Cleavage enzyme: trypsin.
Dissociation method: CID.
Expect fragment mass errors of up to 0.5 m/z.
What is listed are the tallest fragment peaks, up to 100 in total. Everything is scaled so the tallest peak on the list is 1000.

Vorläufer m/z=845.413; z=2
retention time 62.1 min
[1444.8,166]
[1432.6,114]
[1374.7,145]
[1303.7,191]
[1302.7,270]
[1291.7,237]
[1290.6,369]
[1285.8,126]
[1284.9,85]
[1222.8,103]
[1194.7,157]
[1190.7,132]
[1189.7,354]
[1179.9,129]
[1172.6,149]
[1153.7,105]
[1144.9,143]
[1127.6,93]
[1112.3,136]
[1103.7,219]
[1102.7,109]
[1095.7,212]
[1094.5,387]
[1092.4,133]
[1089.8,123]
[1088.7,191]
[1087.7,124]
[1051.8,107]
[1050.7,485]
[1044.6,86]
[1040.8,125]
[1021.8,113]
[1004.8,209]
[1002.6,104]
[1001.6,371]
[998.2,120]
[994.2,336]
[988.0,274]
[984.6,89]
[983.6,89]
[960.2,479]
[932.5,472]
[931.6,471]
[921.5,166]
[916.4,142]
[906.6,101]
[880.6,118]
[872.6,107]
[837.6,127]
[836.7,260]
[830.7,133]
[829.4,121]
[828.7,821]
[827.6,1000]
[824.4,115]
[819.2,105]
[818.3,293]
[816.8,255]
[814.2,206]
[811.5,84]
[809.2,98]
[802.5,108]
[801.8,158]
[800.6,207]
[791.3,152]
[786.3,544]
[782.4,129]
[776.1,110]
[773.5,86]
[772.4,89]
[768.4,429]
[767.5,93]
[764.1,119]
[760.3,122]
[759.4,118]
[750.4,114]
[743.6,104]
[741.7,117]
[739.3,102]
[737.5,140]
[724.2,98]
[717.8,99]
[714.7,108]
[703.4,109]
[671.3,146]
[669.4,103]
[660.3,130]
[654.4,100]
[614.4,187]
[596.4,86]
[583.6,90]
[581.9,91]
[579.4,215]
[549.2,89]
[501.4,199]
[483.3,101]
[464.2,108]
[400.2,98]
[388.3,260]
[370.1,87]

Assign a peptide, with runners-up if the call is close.
EEELSTEEELLAAAR - 0.99

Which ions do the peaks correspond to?
y6	614.4
y7	743.6
y8	872.6
y9	1001.6
y10	1102.7
y11	1189.7
b7	818.3
b13	1444.8
y6-H2O	596.4
y9-H2O	983.6
y11-NH3	1172.6
b3-H2O	370.1
b4-H2O	483.3
b6-H2O	671.3
y4 or b3	388.3
y5 or b4	501.4
b11 or y12	1302.7
p-H2O++	836.7
b7 isotope	819.2
y9 isotope	1002.6
y11 isotope	1190.7

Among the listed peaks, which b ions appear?
b7 and b13.

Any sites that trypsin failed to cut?
The peptide contains none.

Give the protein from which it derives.
Uncharacterized membrane protein YesL (SAMN02745229_02819, A0A1M5ZY00, Butyrivibrio fibrisolvens), residues 239 to 253.